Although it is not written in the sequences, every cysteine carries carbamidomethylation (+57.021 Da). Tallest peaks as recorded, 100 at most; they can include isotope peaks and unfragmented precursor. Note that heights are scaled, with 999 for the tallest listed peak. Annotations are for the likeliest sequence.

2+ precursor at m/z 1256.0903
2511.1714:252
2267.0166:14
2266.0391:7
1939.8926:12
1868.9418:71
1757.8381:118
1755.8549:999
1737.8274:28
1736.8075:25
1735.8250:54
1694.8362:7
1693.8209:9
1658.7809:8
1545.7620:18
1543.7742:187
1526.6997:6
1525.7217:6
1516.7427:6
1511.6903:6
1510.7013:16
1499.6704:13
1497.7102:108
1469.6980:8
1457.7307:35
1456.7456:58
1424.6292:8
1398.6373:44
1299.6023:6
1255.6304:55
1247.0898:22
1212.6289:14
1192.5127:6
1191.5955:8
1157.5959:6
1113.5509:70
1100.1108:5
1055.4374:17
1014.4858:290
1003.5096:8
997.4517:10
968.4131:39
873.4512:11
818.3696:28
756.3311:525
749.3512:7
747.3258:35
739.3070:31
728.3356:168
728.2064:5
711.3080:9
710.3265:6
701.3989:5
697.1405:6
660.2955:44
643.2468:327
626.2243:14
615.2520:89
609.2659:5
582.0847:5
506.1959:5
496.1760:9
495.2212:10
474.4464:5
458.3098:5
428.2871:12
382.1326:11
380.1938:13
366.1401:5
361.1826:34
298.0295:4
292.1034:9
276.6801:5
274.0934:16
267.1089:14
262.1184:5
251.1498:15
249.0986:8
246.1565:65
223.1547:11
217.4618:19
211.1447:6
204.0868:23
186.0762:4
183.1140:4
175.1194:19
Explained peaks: 175.1194 [y1], 246.1565 [y2], 361.1826 [y3], 660.2955 [y6], 747.3258 [y7], 818.3696 [y8], 1014.4858 [y10], 1113.5509 [y11], 1212.6289 [y12], 1456.7456 [y14], 1543.7742 [y15], 1755.8549 [y17], 1868.9418 [y18], 1003.5096 [y19²⁺], 262.1184 [b2], 643.2468 [b5], 756.3311 [b6], 968.4131 [b8], 1055.4374 [b9], 1398.6373 [b12], 1497.7102 [b13], 749.3512 [b13²⁺], 1693.8209 [b15], 2266.0391 [b21], 997.4517 [y10-NH3], 626.2243 [b5-NH3], 739.3070 [b6-NH3], 615.2520 [a5], 728.3356 [a6], 1469.6980 [a13], 1247.0898 [p-H2O²⁺], 2511.1714 [p], 211.1447 [internal-IP], 223.1547 [internal-HI-CO], 249.0986 [internal-EH-H2O], 251.1498 [internal-HI], 267.1089 [internal-EH], 380.1938 [internal-EHI], 495.2212 [internal-DEHI], 496.1760 [internal-NDEH], 1694.8362 [b15 13C]
Possible peptides:
#1 FNDEHIPDSPFVVPVASPSDDAR (0.99)
Mods: none | Theoretical neutral mass: 2510.1714 Da | Backbone bonds with an ion: 15 of 22 | Protein: Filamin-A isoform X1 (flna, A0A8M3AYA1) | Residues: 2217-2239 | Protein's organism: Danio rerio | Stretches of unproven order: F1-N2, D3-E4, P7-D8, P10-F11, P14-V15, P18-D20

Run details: Organism: Danio rerio. The study asks how Notch signaling affects bone regeneration after mandibular injury in zebrafish, using pharmacological Notch inhibition and conditional transgenic Notch stimulation. Proteomics of the regenerating mandible tissue was used to examine how Notch shapes the metabolic landscape of the callus. Sample conditions: material: regenerating mandible tissue. Proteolysis: trypsin. Spectra from Q Exactive HF. Fragment peaks have been charge-reduced to 1+ wherever their charge could be determined.